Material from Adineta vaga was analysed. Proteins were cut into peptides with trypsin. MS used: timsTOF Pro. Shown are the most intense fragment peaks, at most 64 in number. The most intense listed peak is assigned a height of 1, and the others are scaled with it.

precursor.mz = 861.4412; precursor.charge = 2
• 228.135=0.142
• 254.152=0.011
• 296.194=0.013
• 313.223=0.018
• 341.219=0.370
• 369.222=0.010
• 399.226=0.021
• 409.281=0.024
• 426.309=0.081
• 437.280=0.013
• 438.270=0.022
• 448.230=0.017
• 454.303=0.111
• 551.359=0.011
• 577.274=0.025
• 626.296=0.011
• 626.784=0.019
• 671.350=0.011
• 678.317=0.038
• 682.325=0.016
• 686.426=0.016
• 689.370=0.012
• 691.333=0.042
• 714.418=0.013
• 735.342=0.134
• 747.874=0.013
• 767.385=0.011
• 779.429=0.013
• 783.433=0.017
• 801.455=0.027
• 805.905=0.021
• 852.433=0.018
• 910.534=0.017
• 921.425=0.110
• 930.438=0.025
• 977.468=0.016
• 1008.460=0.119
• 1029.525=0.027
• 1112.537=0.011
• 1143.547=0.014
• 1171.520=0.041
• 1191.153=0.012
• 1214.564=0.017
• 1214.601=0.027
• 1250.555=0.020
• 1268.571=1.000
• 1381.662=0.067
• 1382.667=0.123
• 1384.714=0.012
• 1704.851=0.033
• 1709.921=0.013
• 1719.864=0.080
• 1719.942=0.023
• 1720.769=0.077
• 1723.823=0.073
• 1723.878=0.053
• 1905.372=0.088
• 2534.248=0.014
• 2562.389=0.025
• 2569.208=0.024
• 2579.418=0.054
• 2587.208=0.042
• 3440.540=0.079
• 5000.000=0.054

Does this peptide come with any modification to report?
Yes. To report: carbamidomethylation on C12.

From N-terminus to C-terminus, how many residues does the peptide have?
14 residues.

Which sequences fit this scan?
LNILPYSWGTEC[Carbamidomethyl]LR, probability 99%

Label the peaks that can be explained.
448.230 = y3 +C[Carbamidomethyl]LR; 577.274 = y4 +E; 678.317 = y5 +T; 735.342 = y6 +G; 921.425 = y7 +W; 1008.460 = y8 +S; 1171.520 = y9 +Y; 1268.571 = y10 +P; 1381.662 = y11 +L; 691.333 = y11(2+); 747.874 = y12(2+) +I; 228.135 = b2 +LN; 341.219 = b3 +I; 454.303 = b4 +L; 551.359 = b5 +P; 714.418 = b6 +Y; 801.455 = b7 +S; 1250.555 = y10-18; 682.325 = y11-18(2+); 437.280 = b4-17; 783.433 = b7-18; 313.223 = a3; 426.309 = a4; 686.426 = a6; 852.433 = precursor-18(2+); 438.270 = int(NILP)

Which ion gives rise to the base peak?
Peak at m/z 1268.571, assigned y10: the last 10 residues (PYSWGTECLR), charge 1+.